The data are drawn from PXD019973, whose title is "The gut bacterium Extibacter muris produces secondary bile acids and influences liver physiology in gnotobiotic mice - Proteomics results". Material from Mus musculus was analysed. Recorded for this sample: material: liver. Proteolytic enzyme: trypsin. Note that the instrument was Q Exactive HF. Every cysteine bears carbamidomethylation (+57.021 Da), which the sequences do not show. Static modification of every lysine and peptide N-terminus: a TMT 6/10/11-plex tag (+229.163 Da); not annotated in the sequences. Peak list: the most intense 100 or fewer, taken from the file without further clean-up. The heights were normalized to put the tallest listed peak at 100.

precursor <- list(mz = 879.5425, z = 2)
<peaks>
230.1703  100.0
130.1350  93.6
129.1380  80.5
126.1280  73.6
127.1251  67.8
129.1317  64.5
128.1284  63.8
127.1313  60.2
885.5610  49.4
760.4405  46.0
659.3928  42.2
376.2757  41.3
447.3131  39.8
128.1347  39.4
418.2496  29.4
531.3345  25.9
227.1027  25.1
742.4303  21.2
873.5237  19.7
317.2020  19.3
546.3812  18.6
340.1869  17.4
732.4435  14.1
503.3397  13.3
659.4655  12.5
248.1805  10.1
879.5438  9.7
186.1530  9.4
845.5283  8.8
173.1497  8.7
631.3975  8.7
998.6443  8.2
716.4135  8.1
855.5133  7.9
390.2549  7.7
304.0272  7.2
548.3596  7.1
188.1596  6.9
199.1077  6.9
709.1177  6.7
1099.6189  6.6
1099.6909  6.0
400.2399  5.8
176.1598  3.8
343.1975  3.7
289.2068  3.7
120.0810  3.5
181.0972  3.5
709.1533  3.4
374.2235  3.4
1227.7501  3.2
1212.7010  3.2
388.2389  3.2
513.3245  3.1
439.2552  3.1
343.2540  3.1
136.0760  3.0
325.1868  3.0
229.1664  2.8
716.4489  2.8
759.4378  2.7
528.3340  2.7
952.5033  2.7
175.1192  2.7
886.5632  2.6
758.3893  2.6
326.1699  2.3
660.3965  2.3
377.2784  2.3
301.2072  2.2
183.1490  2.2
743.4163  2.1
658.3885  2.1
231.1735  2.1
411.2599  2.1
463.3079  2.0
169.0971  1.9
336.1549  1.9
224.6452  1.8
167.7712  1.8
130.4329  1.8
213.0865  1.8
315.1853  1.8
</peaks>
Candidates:
* STLQTLPEIVAK | 99%
PTMs: only the fixed ones | Chemical formula: C74[13C]8H142N16[15N]2O23 | Calculated monoisotopic mass: 1757.0704 Da | Error: +0.0 ppm | Bonds covered: 10 of 11 | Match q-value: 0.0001 | From protein: Mitochondrial proton/calcium exchanger protein (Letm1, Q9Z2I0) | Protein positions: 434-445 | Organism: Mus musculus | Observed mass: 1757.070 Da | Order not shown by the fragments: P7-E8
Peak labels:
376.2757 y1
447.3131 y2
546.3812 y3
659.4655 y4
885.5610 y6
998.6443 y7
1099.6909 y8
1227.7501 y9
317.2020 b1
418.2496 b2
531.3345 b3
659.3928 b4
760.4405 b5
873.5237 b6
1099.6189 b8
1212.7010 b9
400.2399 b2-H2O
513.3245 b3-H2O
742.4303 b5-H2O
743.4163 b5-NH3
855.5133 b6-H2O
289.2068 a1
390.2549 a2
503.3397 a3
631.3975 a4
732.4435 a5
845.5283 a6
879.5438 prec++
199.1077 int. PE-CO
227.1027 int. PE
325.1868 int. TLQ-H2O
340.1869 int. LPE
343.1975 int. TLQ
439.2552 int. PEIV
230.1703 intact tag
126.1280 reporter ion
127.1251 reporter ion
127.1313 reporter ion
128.1284 reporter ion
128.1347 reporter ion
129.1317 reporter ion
129.1380 reporter ion
130.1350 reporter ion
231.1735 intact tag isotope
377.2784 y1 isotope
660.3965 b4 isotope
886.5632 y6 isotope